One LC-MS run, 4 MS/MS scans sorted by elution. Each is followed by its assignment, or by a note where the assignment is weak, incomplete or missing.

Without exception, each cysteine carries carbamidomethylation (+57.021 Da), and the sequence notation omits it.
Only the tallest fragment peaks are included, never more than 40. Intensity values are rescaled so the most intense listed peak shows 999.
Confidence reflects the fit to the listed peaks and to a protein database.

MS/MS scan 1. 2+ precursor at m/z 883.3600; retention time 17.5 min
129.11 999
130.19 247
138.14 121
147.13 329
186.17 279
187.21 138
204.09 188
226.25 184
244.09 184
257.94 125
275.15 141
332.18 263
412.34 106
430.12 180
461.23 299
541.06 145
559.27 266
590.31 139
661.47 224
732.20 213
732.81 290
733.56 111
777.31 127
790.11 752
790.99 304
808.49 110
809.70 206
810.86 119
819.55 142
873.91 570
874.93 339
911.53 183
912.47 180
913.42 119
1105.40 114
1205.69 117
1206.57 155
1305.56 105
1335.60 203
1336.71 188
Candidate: CNMSSDGSEHSLEGQK
Certainty: 85%
Intensity explained: 34%
Backbone bonds with an ion: 4 of 15
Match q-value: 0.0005
Observed mass: 1764.705 Da
Peak assignments:
129.11 999 y1-H2O
130.19 247 unknown
138.14 121 unknown
147.13 329 y1
186.17 279 unknown
187.21 138 unknown
204.09 188 unknown
226.25 184 unknown
244.09 184 unknown
257.94 125 b2-NH3
275.15 141 y2 or b2
332.18 263 y3
412.34 106 unknown
430.12 180 unknown
461.23 299 y4
541.06 145 unknown
559.27 266 unknown
590.31 139 unknown
661.47 224 y6
732.20 213 unknown
732.81 290 unknown
733.56 111 unknown
777.31 127 unknown
790.11 752 unknown
790.99 304 unknown
808.49 110 unknown
809.70 206 unknown
810.86 119 unknown
819.55 142 unknown
873.91 570 parent-H2O²⁺
874.93 339 unknown
911.53 183 unknown
912.47 180 unknown
913.42 119 unknown
1105.40 114 b10
1205.69 117 unknown
1206.57 155 unknown
1305.56 105 b12
1335.60 203 unknown
1336.71 188 unknown

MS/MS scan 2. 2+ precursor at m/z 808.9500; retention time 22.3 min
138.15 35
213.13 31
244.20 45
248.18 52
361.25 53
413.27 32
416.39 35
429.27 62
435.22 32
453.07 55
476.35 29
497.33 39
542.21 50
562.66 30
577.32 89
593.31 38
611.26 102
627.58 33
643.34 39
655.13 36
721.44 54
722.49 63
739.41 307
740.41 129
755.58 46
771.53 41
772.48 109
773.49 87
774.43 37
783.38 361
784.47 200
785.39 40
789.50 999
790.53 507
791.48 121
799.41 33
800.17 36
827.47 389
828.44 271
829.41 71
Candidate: MLAPTGAVSTRTRQK
Certainty: 60%
Observed mass: 1615.885 Da
Peak assignments:
138.15 35 unknown
213.13 31 unknown
244.20 45 unknown
248.18 52 unknown
361.25 53 unknown
413.27 32 unknown
416.39 35 unknown
429.27 62 unknown
435.22 32 unknown
453.07 55 unknown
476.35 29 unknown
497.33 39 unknown
542.21 50 unknown
562.66 30 unknown
577.32 89 unknown
593.31 38 unknown
611.26 102 unknown
627.58 33 unknown
643.34 39 unknown
655.13 36 unknown
721.44 54 unknown
722.49 63 unknown
739.41 307 unknown
740.41 129 unknown
755.58 46 unknown
771.53 41 y6-H2O
772.48 109 y6-NH3
773.49 87 unknown
774.43 37 unknown
783.38 361 unknown
784.47 200 unknown
785.39 40 unknown
789.50 999 y6
790.53 507 y6 13C
791.48 121 unknown
799.41 33 unknown
800.17 36 unknown
827.47 389 unknown
828.44 271 unknown
829.41 71 unknown

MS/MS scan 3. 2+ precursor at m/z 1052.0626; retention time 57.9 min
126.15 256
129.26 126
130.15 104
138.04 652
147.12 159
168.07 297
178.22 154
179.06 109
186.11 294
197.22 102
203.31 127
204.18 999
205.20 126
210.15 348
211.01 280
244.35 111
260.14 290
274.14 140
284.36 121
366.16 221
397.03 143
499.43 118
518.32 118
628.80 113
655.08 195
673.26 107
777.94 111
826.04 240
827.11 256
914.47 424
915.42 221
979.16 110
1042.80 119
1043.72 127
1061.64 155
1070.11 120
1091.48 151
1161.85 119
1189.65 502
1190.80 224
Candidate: LPPSPNNPPKFPNPHQPPK
Certainty: 90%
Intensity explained: 18%
Backbone bonds with an ion: 3 of 18
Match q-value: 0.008
Observed mass: 2102.111 Da
Peak assignments:
126.15 256 unknown
129.26 126 unknown
130.15 104 unknown
138.04 652 unknown
147.12 159 y1
168.07 297 unknown
178.22 154 unknown
179.06 109 unknown
186.11 294 unknown
197.22 102 unknown
203.31 127 unknown
204.18 999 unknown
205.20 126 unknown
210.15 348 unknown
211.01 280 unknown
244.35 111 unknown
260.14 290 unknown
274.14 140 unknown
284.36 121 unknown
366.16 221 unknown
397.03 143 unknown
499.43 118 unknown
518.32 118 unknown
628.80 113 unknown
655.08 195 unknown
673.26 107 unknown
777.94 111 unknown
826.04 240 unknown
827.11 256 unknown
914.47 424 y8 or b9
915.42 221 unknown
979.16 110 b18²⁺
1042.80 119 unknown
1043.72 127 unknown
1061.64 155 y9
1070.11 120 unknown
1091.48 151 unknown
1161.85 119 unknown
1189.65 502 y10
1190.80 224 y10 13C

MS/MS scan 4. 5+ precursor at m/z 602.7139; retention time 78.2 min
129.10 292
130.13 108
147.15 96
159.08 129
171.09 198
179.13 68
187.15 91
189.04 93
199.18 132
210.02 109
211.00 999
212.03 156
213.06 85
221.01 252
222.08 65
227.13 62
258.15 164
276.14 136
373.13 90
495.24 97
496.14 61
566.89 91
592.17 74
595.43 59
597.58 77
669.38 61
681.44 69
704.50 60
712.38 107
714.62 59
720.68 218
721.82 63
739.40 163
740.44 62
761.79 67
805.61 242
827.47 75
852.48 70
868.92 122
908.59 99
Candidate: MGVSWIRQPPGKALEWLAHIFSNDEK
Certainty: 90%
Intensity explained: 34%
Backbone bonds with an ion: 9 of 25
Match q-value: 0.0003
Observed mass: 3008.533 Da
Peak assignments:
129.10 292 y1-H2O
130.13 108 unknown
147.15 96 y1
159.08 129 immonium W
171.09 198 b2-H2O
179.13 68 unknown
187.15 91 unknown
189.04 93 b2
199.18 132 unknown
210.02 109 unknown
211.00 999 unknown
212.03 156 unknown
213.06 85 unknown
221.01 252 unknown
222.08 65 unknown
227.13 62 unknown
258.15 164 y2-H2O
276.14 136 y2
373.13 90 y3-H2O
495.24 97 y8²⁺
496.14 61 unknown
566.89 91 unknown
592.17 74 y5
595.43 59 unknown
597.58 77 unknown
669.38 61 b12²⁺
681.44 69 unknown
704.50 60 unknown
712.38 107 unknown
714.62 59 unknown
720.68 218 unknown
721.82 63 unknown
739.40 163 y6
740.44 62 y6 13C
761.79 67 b14²⁺
805.61 242 unknown
827.47 75 unknown
852.48 70 y7
868.92 122 unknown
908.59 99 unknown

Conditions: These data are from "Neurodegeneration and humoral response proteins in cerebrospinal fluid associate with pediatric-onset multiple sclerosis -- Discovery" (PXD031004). Species sampled: Homo sapiens. Experimental condition: material: cerebrospinal fluid; time: first demyelinating attack. Proteolysis was carried out with trypsin. Instrument of acquisition: Orbitrap Fusion. Fragment m/z values are accurate only to about 0.5.